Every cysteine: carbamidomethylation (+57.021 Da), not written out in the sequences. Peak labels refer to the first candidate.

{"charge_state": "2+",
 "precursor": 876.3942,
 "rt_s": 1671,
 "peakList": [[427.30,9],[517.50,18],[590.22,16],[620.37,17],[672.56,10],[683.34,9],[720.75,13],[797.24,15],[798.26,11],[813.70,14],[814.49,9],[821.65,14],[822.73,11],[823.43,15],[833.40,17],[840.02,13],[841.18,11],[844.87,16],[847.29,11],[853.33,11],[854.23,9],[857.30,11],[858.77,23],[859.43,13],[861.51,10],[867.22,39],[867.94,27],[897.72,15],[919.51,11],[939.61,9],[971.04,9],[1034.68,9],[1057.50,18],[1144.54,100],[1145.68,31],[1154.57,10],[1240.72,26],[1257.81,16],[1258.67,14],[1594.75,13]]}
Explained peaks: 1144.54 y10, 867.22 prec-18(2+), 1145.68 y10 isotope, 1240.72 y11-17 or a11, 1057.50 y9, 1257.81 y11, 813.70 y7, 1258.67 y11 isotope, 1154.57 b10, 939.61 b8
Leading candidate: MYSLISDESQNSYSK
Confidence: 90%
PTMs: none | Chemical formula: C74H114N18O29S | Monoisotopic mass: 1750.7720 Da | Mass error: +1.1 ppm | Intensity explained: 41% | Measured neutral mass: 1750.774 Da

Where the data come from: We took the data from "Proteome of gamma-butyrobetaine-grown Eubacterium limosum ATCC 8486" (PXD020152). The material is from Eubacterium limosum. Conditions of this sample: strain: ATCC 8486; genome: CP019962.1; material: cells; treatment: gamma-butyrobetaine as growth substrate; dose: 50 mM; medium: defined anaerobic low salt medium. Digestion was done with trypsin. Instrument of acquisition: Orbitrap Fusion. Expect fragment mass errors of up to 0.5 m/z.